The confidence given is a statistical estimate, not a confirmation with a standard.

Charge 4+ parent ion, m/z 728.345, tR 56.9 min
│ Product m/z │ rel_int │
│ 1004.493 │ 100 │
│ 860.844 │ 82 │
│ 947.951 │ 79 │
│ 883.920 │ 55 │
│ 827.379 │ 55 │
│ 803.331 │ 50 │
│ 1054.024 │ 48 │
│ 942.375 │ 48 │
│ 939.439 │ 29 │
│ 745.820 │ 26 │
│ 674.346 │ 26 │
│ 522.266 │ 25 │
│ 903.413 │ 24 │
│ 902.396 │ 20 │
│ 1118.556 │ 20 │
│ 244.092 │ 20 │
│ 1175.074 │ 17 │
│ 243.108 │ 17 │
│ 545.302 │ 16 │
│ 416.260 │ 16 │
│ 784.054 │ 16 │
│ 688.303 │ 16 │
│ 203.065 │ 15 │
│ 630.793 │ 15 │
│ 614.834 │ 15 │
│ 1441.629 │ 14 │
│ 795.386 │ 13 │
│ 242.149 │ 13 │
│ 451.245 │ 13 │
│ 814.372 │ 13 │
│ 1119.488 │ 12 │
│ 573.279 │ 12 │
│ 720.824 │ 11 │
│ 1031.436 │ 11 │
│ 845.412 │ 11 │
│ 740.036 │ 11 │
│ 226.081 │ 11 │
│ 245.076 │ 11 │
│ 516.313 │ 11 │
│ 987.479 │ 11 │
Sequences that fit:
- SSSDGQNQVLQIGRPHSTDNDEELQR (fairly confident)
Modified residues: none; Explained intensity: 46%; Bond coverage: 12 of 25; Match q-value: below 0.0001; Protein: TGF-beta-activated kinase 1 and MAP3K7-binding protein 1 (TAB1, A0A671W5R9); Protein positions: 200-225; Species: Sparus aurata; Measured neutral mass: 2909.351 Da; Residues whose order the peaks leave open: S1-D4, G5-Q6, N7-Q8, V9-L10, G13-R14, P15-S17, T18-D19, N20-D21, L24-R26
Peak assignments: 416.26 = y3 | 545.30 = y4 | 674.35 = y5 | 903.41 = y7 | 1119.49 = y9 | 720.82 = y12^2 | 827.38 = y14^2 | 883.92 = y15^2 | 947.95 = y16^2 | 1054.02 = y18^2 | 1175.07 = y20^2 | 845.41 = y22^3 | 939.44 = y16-NH3^2 | 244.09 = b3-H2O | 203.07 = internal SD | 242.15 = internal LQ | 243.11 = internal QN | 245.08 = internal DE

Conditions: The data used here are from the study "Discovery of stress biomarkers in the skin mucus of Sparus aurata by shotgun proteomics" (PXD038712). Species of origin: Sparus aurata. The protease here was trypsin. Measured on Q Exactive.